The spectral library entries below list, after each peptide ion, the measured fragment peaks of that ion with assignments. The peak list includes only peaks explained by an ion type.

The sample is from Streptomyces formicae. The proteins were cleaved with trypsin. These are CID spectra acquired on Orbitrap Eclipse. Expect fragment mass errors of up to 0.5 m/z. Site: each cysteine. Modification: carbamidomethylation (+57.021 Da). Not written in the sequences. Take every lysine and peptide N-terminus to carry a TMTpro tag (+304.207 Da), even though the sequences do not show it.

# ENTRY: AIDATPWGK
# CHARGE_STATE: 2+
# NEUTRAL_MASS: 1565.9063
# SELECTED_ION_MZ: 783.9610
# m/z,Relative intensity,annotation
376.2,3495,b1+
451.3,2603,y1+
489.3,2010,b2+
508.3,2965,y2+
539.8,2431,y7++
604.3,9373,b3+
675.3,1676,b4+
694.5,835,y3+
758.5,2947,b5-H2O+
774.9,4667,prec-H2O++
776.3,2236,b5+
791.5,10000,y4+
792.4,1865,y4+ isotope
892.5,2802,y5+
945.5,750,y6-H2O+
946.5,835,y6-NH3+
963.6,7134,y6+
964.4,915,y6+ isotope
1059.5,1873,b7+
1060.6,1177,b7+ isotope
1078.6,4204,y7+
1079.5,849,y7+ isotope
1116.7,2702,b8+
1191.7,1700,y8+
ID confidence: 99%

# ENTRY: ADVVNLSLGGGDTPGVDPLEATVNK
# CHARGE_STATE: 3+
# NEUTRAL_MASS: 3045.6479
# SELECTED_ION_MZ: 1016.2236
# m/z,Relative intensity,annotation
451.3,1462,y1+
565.4,5889,y2+
566.3,1782,y2+ isotope
664.5,1771,y3+
689.4,1816,b4+
752.9,4067,b13++
765.5,1901,y4+
772.9,10000,y12++
803.3,1020,b5+
823.4,2489,y13++
836.5,2756,y5+
837.4,1301,y5+ isotope
879.4,2644,b16++
916.6,2908,b6+
917.5,1553,b6+ isotope
937.9,1732,y16++
986.5,1678,b7-NH3+
1003.6,1079,b7+
1106.5,991,b20++
1116.6,2937,b8+
1142.0,1384,b21++
1173.6,1381,b9+
1174.6,1200,b9+ isotope
1175.7,2462,y8+
1176.6,1663,y8+ isotope
1230.6,1199,b10+
1232.6,1643,b23-H2O++
1290.6,5376,y9+
1291.7,4468,y9+ isotope
1402.7,1227,b12+
1503.8,7451,b13+
1504.8,7988,b13+ isotope
1543.8,2983,y12+
1544.8,3347,y12+ isotope
1756.9,1143,b16+
1871.9,931,b17+
ID confidence: 99%

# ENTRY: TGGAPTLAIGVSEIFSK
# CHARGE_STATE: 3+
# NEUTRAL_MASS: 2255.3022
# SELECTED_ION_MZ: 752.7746
# m/z,Relative intensity,annotation
451.3,7612,y1+
452.3,2146,y1+ isotope
487.3,1218,b8++
502.4,936,b3-H2O+
538.3,6167,y2+
539.3,1798,y2+ isotope
543.8,1329,b9++
572.3,3381,b10++
591.3,548,b4+
621.8,5244,b11++
665.4,790,b12++
685.4,6860,y3+
686.5,3408,y3+ isotope
786.9,10000,b14++
798.5,2090,y4+
799.5,1305,y4+ isotope
860.4,7764,b15++
904.0,7539,b16++
973.5,540,b8+
1014.6,676,y6+
1086.6,1226,b9+
1242.6,609,b11+
ID confidence: 99%

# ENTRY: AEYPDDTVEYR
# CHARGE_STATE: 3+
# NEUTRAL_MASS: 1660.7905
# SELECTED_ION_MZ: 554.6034
# m/z,Relative intensity,annotation
334.4,976,y5++
338.2,710,y2+
467.2,3649,y3+
497.7,6672,y8++
505.4,4103,b2+
566.3,1488,y4+
667.4,1081,y5+
668.4,10000,b3+
782.3,766,y6+
ID confidence: 99%

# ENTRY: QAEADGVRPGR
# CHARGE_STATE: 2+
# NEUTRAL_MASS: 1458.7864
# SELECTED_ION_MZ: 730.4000
# m/z,Relative intensity,annotation
329.2,667,y3+
433.3,446,b1+
467.2,170,y4-H2O+
485.3,1043,y4+
624.4,303,y6-NH3+
633.3,992,b3+
641.4,5889,y6+
642.3,813,y6+ isotope
643.3,1334,b10++
721.4,10000,prec-H2O++
809.4,231,y8-H2O+
819.4,7236,b5+
820.5,832,b5+ isotope
827.4,651,y8+
975.5,207,b7+
1009.5,187,y10-H2O+
1027.5,276,y10+
1131.6,957,b8+
1285.6,425,b10+
1286.6,301,b10+ isotope
ID confidence: 99%